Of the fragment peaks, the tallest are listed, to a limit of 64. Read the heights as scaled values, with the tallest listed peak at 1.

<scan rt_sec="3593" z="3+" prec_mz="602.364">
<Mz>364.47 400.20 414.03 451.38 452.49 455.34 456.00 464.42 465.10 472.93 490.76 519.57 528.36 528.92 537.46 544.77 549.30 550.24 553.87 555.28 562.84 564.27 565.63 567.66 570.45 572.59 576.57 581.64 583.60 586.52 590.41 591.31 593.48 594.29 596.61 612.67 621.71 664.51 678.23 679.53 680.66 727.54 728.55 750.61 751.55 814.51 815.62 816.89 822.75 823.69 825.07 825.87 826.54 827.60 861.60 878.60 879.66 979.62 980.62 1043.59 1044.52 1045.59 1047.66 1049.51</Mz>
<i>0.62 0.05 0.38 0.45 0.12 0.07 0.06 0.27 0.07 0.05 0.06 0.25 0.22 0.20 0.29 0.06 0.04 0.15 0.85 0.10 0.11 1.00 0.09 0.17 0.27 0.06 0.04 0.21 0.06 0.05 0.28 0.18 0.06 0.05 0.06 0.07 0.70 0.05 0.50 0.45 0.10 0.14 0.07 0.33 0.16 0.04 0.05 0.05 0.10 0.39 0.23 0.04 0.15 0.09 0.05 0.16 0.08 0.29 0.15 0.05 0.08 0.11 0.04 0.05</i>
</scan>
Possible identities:
1) [TMTpro]-TALHVTQADLK[TMTpro]	99%
Mods: a TMTpro tag on the N-terminus and a TMTpro tag on K11 | Calculated mass: 1804.0704 Da | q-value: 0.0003 | Source protein: Isoform 2 of Mitochondrial Rho GTPase 1 (Rhot1, Q8BG51-2) | Position in protein: 623-633 | Measured neutral mass: 1804.070 Da
Matched peaks: 364.47 (b4^2+); 414.03 (b5^2+); 451.38 (y1); 452.49 (y1 iso1); 455.34 (b6-H2O^2+); 464.42 (b6^2+); 519.57 (b7-H2O^2+); 528.36 (b7^2+); 564.27 (b8^2+ or y2); 590.41 (b3); 621.71 (b9^2+); 678.23 (b10^2+); 679.53 (y3); 680.66 (y3 iso1); 727.54 (b4); 728.55 (b4 iso1); 750.61 (y4); 751.55 (y4 iso1); 826.54 (b5); 827.60 (b5 iso1); 861.60 (y5-NH3); 878.60 (y5); 879.66 (y5 iso1); 979.62 (y6); 980.62 (y6 iso1)

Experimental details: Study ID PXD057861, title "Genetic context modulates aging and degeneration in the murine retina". The specimen is from Mus musculus. The sample: material: retina; mixed conditions: nine mouse strains at 4, 12 and 18 months, both sexes, plus pooled carrier channel. For digestion, trypsin was used. Spectra from Orbitrap Eclipse, fragmentation method CID. Low-resolution MS/MS; allow 0.5 m/z on fragment masses.